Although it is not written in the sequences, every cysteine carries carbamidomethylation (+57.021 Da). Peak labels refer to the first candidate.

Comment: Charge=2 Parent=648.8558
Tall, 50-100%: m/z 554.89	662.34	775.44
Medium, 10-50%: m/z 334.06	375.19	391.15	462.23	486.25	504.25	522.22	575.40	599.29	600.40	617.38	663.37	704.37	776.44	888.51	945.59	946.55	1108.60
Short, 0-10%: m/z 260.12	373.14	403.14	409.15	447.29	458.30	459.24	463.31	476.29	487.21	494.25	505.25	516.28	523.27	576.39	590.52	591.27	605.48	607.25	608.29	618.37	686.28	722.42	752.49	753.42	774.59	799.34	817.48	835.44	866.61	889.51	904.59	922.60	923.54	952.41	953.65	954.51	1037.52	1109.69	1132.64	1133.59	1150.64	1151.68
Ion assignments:
662.34  y6+
775.44  y7+
554.89  y10++
945.59  y9+
462.23  y4+
617.38  b6-H2O+
663.37  y6+ 13C
1108.60  y10+
575.40  y5+
776.44  y7+ 13C
888.51  y8+
504.25  b5-H2O+
522.22  b5+
334.06  b3-H2O+
375.19  y3+
704.37  b7-H2O+
946.55  y9+ 13C
391.15  b4-H2O+
260.12  y2+
1037.52  b10+
922.60  b9+
494.25  a5+
889.51  y8+ 13C
1109.69  y10+ 13C
817.48  b8-H2O+
409.15  b4+
722.42  b7+
1150.64  b11+
835.44  b8+
1151.68  b11+ 13C
618.37  b6-H2O+ 13C
923.54  b9+ 13C
463.31  y4+ 13C
523.27  b5+ 13C
576.39  y5+ 13C
1132.64  b11-H2O+
Leading candidate: STYGLISLSDIK
Estimated confidence: high
Mods: none | Monoisotopic mass: 1295.6973 Da | Mass error: -0.2 ppm | Explained intensity: 81% | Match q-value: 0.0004 | Source protein: Endo-1,4-beta-glucanase (celM, Q601F0) | Position in protein: 321-332 | Protein's organism: Mesomycoplasma hyopneumoniae

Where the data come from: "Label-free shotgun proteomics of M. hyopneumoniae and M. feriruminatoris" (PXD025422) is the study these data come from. The study's record names Mesomycoplasma hyopneumoniae 232 and Mycoplasma feriruminatoris. Sample conditions: strain: 232; material: cells; medium: Hayflick medium without glucose with 0.5% sodium pyruvate; time: 48 h growth. Proteins were cut into peptides with trypsin. The instrument was LTQ Orbitrap Velos, and the fragmentation method was CID. Fragment masses are of low resolution, good to about 0.5 m/z.